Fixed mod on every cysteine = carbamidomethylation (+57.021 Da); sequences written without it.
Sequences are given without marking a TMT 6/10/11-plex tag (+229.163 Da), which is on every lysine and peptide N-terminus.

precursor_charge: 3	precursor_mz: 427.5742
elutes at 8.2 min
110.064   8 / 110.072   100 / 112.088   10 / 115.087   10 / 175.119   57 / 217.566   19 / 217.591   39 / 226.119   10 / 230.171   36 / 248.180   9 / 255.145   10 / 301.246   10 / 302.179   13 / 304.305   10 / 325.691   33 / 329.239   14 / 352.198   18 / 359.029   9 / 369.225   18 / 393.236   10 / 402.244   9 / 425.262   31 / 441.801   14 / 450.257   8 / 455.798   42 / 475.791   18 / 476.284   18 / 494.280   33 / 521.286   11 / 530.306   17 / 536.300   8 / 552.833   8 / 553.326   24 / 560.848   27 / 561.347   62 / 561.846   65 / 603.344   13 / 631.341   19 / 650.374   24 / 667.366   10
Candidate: YTHPQHIR
Confidence: very high
Modifications: only the fixed ones; Matched intensity: 44%; Bond coverage: 6 of 7; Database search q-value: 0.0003; Protein match: Malonyl-CoA-acyl carrier protein transacylase (Mcat, D3ZPF2); Observed mass: 1279.701 Da
Assigned peaks: 110.072 (immonium H), 112.088 (immonium R-NH3), 175.119 (y1+), 230.171 (intact tag), 325.691 (y5++), 393.236 (b1+), 425.262 (y3+), 494.280 (b2+), 536.300 (y4-NH3+), 553.326 (y4+), 603.344 (a3+), 631.341 (b3+), 650.374 (y5+)

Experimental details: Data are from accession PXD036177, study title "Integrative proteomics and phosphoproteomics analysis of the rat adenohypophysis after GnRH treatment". Taxon: Rattus norvegicus. Conditions of this sample: material: adenohypophysis; multiplexed conditions: negative control and GnRH (gonadorelin) treated. The protease here was trypsin. Measured on Q Exactive HF (HCD).